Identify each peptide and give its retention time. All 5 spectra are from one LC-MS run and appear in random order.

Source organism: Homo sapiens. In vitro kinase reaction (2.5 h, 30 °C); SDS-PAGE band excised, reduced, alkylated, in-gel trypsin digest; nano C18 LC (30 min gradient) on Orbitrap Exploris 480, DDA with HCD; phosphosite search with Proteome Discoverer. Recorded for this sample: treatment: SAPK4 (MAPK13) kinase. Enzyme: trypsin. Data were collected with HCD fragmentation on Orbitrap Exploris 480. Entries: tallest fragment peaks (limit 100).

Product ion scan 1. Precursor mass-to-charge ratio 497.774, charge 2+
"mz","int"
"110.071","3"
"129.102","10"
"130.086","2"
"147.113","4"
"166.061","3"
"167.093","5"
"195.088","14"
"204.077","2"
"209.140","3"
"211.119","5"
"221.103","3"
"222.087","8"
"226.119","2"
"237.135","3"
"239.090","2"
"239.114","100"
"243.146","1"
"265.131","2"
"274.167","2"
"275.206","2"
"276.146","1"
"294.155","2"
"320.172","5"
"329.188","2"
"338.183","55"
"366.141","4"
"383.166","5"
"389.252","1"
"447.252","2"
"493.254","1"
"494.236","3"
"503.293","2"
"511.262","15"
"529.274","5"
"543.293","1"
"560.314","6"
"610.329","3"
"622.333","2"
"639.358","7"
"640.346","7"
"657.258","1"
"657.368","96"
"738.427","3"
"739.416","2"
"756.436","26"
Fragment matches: y1 +K (147.113), y2 +K (275.206), y3 +N (389.252), y5 +GG (503.293), y6 +G (560.314), y7 +P (657.368), y7++ (329.188), y8 +V (756.436), y9++ +H (447.252), b2 +TH (239.114), b3 +V (338.183), y1-H2O (129.102), y1-NH3 (130.086), y6-NH3 (543.293), y7-NH3 (640.346), y8-NH3 (739.416), b2-H2O (221.103), b3-H2O (320.172), a2 (211.119), int. HV-CO (209.140), int. HV (237.135), int. NK (243.146), int. PGGGN (383.166), int. PGGGNK (511.262), H immonium (110.071)
Shortlist:
1. THVPGGGNKK: 99%
Recorded at 19.9 min

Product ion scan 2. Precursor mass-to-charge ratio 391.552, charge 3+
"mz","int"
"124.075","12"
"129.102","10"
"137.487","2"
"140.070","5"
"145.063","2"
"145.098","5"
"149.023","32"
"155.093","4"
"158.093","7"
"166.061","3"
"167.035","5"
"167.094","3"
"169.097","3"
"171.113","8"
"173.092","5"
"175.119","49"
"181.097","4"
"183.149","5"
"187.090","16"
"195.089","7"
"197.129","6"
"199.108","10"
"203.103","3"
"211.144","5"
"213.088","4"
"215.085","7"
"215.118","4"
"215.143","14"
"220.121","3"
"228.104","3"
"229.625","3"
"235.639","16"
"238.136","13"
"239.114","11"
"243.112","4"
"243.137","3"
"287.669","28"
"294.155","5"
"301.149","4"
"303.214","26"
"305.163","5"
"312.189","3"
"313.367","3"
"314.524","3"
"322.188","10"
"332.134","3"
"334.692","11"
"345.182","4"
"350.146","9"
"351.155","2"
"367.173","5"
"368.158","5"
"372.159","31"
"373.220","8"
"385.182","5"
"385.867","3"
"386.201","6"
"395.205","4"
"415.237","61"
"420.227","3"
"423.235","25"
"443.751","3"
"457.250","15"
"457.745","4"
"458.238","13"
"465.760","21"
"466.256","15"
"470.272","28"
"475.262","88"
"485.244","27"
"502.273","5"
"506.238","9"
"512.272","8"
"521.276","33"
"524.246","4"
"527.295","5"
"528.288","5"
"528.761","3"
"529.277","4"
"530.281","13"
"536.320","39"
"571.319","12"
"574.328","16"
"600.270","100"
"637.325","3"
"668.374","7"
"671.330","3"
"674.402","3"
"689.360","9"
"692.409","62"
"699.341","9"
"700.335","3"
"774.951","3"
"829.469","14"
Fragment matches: y1 +R (175.119), y2 +F (322.188), y3 +T (423.235), y4 +L (536.320), y5 +K(+27.99) (692.409), y6 +H (829.469), y6++ (415.237), y7++ +T (465.760), y8++ +E (530.281), b2 +IE (243.137), b5 +THK(+27.99) (637.325), y1-NH3 (158.093), y2-NH3 (305.163), y5-H2O (674.402), y7-NH3++ (457.250), y8-H2O++ (521.276), a2 (215.143), int. ETH-H2O (350.146), int. ETH (368.158), int. THK(+27.99) (395.205), int. ETHK(+27.99) (524.246)
Shortlist:
1. IETHK(+27.99)LTFR: 90%
Recorded at 20.5 min

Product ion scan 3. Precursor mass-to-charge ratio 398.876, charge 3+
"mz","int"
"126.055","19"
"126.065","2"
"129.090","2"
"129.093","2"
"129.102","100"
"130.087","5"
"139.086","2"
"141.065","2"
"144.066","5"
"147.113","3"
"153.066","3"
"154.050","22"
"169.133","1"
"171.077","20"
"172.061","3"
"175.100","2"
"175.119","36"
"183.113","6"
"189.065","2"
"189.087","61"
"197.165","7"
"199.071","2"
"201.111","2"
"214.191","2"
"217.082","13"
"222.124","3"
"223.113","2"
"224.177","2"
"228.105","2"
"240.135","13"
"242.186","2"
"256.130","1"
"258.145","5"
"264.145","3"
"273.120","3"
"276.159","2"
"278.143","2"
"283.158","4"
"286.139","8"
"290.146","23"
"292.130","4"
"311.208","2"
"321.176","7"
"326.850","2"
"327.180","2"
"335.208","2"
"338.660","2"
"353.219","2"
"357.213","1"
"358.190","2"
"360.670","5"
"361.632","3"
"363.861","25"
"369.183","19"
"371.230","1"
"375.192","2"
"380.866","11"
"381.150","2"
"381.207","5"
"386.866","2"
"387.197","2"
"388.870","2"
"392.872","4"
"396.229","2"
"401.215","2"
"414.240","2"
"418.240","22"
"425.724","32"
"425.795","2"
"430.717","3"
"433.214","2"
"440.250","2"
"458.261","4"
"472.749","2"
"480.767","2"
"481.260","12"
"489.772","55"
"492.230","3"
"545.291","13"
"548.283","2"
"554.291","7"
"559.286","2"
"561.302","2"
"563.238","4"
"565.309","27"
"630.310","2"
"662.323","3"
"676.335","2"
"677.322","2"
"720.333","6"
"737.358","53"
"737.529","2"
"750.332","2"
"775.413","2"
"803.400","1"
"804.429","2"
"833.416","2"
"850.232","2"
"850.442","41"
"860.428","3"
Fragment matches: y1 +R (175.119), y2 +D (290.146), y3 +K (418.240), y4 +F (565.309), y4++ (283.158), y5 +D(+57.02) (737.358), y5++ (369.183), y6 +L (850.442), y6++ (425.724), y7++ +K (489.772), y7+++ (326.850), y8++ +E (554.291), b2 +SE (217.082), b4 +KL (458.261), b5 +D(+57.02) (630.310), y2-NH3 (273.120), y3-NH3 (401.215), y3-NH3++ (201.111), y4-NH3 (548.283), y5-NH3 (720.333), y5-NH3++ (360.670), y6-NH3 (833.416), y7-H2O++ (480.767), y7-NH3++ (481.260), y8-H2O++ (545.291), b2-H2O (199.071), b4-H2O (440.250), a2 (189.087), p-H2O+++ (392.872), int. KL-CO (214.191), int. EK-H2O (240.135), int. KL (242.186), int. EK (258.145), int. LD(+57.02) (286.139), int. EKL-H2O (353.219), int. EKL (371.230), int. KLD(+57.02)F (561.302)
Shortlist:
1. SEKLD(+57.02)FKDR: 90%
Recorded at 12.9 min

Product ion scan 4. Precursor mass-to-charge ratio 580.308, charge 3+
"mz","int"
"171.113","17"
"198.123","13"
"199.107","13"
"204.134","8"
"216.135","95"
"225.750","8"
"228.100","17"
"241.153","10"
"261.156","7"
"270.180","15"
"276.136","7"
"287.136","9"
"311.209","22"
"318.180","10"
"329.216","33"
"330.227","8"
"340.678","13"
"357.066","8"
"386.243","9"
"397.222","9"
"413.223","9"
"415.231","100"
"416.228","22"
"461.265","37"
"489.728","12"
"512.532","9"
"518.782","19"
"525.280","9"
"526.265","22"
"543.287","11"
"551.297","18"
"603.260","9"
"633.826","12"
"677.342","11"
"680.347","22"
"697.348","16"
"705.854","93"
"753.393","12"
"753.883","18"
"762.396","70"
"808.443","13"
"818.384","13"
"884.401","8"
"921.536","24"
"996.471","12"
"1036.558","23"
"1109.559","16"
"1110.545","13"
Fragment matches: y2 +GK (204.134), y3 +G (261.156), y4 +G (318.180), y5 +P (415.231), y6 +Q (543.287), y7 +H (680.347), y7++ (340.678), y8 +K (808.443), y9 +L (921.536), y9++ (461.265), y10 +N(+0.98) (1036.558), y10++ (518.782), y12++ +TE (633.826), y13++ +S (677.342), y14++ +G (705.854), y15++ +I (762.396), y16+++ +K (551.297), b2 +SK (216.135), b3 +I (329.216), b4 +G (386.243), b8 (818.384), y6-NH3 (526.265), y14-NH3++ (697.348), y15-H2O++ (753.393), y15-NH3++ (753.883), b2-H2O (198.123), b2-NH3 (199.107), b3-H2O (311.209), int. IG (171.113)
Shortlist:
1. SKIGSTEN(+0.98)LKHQPGGGK: 99%
Recorded at 11.5 min

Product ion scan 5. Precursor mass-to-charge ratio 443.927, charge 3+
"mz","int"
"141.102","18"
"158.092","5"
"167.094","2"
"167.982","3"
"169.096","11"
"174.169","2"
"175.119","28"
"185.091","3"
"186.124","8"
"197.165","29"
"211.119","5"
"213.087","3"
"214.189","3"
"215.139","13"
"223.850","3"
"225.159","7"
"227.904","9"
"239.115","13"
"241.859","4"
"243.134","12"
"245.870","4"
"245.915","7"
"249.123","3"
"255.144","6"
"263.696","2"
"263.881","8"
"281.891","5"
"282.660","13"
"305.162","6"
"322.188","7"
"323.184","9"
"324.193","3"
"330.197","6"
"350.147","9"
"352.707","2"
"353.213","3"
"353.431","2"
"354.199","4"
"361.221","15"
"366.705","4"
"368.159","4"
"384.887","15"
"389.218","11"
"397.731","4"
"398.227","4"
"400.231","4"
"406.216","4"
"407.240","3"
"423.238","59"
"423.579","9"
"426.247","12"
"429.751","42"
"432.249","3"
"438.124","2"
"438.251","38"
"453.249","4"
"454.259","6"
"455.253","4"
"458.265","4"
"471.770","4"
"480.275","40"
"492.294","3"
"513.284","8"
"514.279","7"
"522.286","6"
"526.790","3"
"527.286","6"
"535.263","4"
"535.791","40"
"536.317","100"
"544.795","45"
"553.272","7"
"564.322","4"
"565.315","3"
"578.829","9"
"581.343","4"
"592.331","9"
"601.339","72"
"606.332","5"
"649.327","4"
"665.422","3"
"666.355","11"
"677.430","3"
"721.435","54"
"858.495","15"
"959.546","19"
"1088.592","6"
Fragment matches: y1 +R (175.119), y2 +F (322.188), y3 +T (423.238), y4 +L (536.317), y5 +K(+57.02) (721.435), y5++ (361.221), y6 +H (858.495), y6++ (429.751), y7 +T (959.546), y7++ (480.275), y8 +E (1088.592), y8++ (544.795), y9++ +I (601.339), b6++ (397.731), y1-NH3 (158.092), y2-NH3 (305.162), y5-NH3++ (352.707), y8-H2O++ (535.791), y9-H2O++ (592.331), b2-NH3 (225.159), b3-NH3 (354.199), b4-NH3 (455.253), b6-NH3++ (389.218), a2 (214.189), p-NH3+++ (438.251), int. TH-CO (211.119), int. LT (215.139), int. TH (239.115), int. IE (243.134), int. TF (249.123), int. HK(+57.02) (323.184), int. ETH-H2O (350.147), int. ETH (368.159), int. ETHK(+57.02) (553.272)
Shortlist:
1. KIETHK(+57.02)LTFR: 85%
Recorded at 14.3 min